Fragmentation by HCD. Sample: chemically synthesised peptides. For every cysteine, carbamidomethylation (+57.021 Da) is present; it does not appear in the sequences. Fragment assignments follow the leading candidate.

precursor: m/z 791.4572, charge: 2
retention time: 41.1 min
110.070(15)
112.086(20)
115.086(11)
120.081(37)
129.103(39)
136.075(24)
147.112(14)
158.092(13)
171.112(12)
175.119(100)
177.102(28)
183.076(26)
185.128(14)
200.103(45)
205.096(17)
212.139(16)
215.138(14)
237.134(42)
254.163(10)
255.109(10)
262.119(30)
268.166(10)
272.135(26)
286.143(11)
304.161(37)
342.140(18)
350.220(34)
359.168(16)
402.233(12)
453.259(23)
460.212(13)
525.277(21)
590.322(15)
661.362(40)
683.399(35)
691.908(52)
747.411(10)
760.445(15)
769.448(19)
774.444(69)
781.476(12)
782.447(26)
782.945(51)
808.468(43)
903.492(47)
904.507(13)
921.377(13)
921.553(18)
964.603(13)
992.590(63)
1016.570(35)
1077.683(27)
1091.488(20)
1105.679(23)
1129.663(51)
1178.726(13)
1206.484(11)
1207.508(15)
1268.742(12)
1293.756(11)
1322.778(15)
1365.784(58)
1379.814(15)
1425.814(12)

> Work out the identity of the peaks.
* 175.12 = y1
* 590.32 = y5
* 661.36 = y6
* 774.44 = y7
* 903.49 = y8
* 1016.57 = y9
* 1129.66 = y10
* 691.91 = y12 2+
* 200.10 = b2
* 453.26 = b4
* 808.47 = b7
* 921.55 = b8
* 992.59 = b9
* 1105.68 = b10
* 1293.76 = b12
* 158.09 = y1-NH3
* 272.14 = y2-NH3
* 359.17 = y3-NH3
* 460.21 = y4-NH3
* 1268.74 = y11-NH3
* 1365.78 = y12-NH3
* 683.40 = y12-NH3 2+
* 183.08 = b2-NH3
* 1077.68 = a10
* 782.45 = parent-H2O 2+
* 782.95 = parent-NH3 2+
* 185.13 = int. LA
* 215.14 = int. LT
* 254.16 = int. PR
* 112.09 = R-NH3 immonium

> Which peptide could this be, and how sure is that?
AQPRLLELALTSNR
Conf.: 0.99

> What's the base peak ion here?
The annotation at m/z 175.119 is y1, which stands for the last residue (R), charge 1+.